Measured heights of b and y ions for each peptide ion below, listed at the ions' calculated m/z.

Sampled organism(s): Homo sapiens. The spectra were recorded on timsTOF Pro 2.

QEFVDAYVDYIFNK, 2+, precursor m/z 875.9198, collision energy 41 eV
258.108 100 b2
261.156 56 y2
405.177 62 b3
408.224 44 y3
504.245 21 b4
521.308 21 y4
684.372 20 y5
799.398 48 y6
898.467 62 y7
1061.530 71 y8
1247.594 57 y10
1346.663 16 y11

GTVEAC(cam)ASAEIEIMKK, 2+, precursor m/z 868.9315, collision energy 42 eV
258.145 30 b3
406.248 68 y3
519.332 100 y4
618.255 65 b6
648.375 13 y5
761.459 29 y6
961.539 13 y8
1048.571 29 y9
1279.638 51 y11
1350.676 14 y12

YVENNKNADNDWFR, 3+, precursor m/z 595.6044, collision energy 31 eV
263.139 20 b2
312.150 46 y4 2+
392.182 30 b3
508.267 66 y3
519.225 21 y8 2+
583.273 11 y9 2+
620.267 43 b5
623.294 10 y4
640.294 88 y10 2+
697.316 41 y11 2+
737.337 49 y5
761.837 74 y12 2+
852.363 66 y6
923.401 34 y7
1037.443 100 y8
1165.538 10 y9

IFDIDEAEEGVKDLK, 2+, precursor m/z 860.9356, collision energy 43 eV
260.197 63 y2
261.160 23 b2
375.224 64 y3
376.187 100 b3
489.271 9 b4
503.319 68 y4
602.387 43 y5
604.298 60 b5
659.409 83 y6
733.340 11 b6
788.451 11 y7
804.377 56 b7
917.494 53 y8
933.420 42 b8
988.531 9 y9
1062.463 27 b9
1117.573 21 y10
1119.484 19 b10
1218.552 19 b11
1232.600 60 y11
1345.685 28 y12
1460.712 39 y13
1461.674 25 b13
1574.758 26 b14
1607.780 26 y14

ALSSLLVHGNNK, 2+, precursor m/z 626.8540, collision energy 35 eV
261.156 17 y2
272.160 17 b3
359.193 34 b4
375.199 43 y3
432.220 43 y4
472.277 55 b5
569.279 100 y5
585.361 34 b6
668.347 62 y6
781.432 56 y7
878.509 30 b9
894.516 59 y8
981.548 50 y9
992.552 7 b10
1068.580 57 y10

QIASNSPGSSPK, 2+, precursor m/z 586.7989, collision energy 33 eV
242.150 69 b2
572.304 15 y6
773.379 14 y8
860.411 100 y9
931.448 20 y10

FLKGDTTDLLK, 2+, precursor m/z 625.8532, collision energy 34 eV
260.197 82 y2
373.281 26 y3
389.255 42 b3
488.308 30 y4
561.303 52 b5
589.356 13 y5
690.403 61 y6
805.430 58 y7
862.452 77 y8
878.425 53 b8
990.547 58 y9
991.509 100 b9
1103.631 44 y10
1104.594 14 b10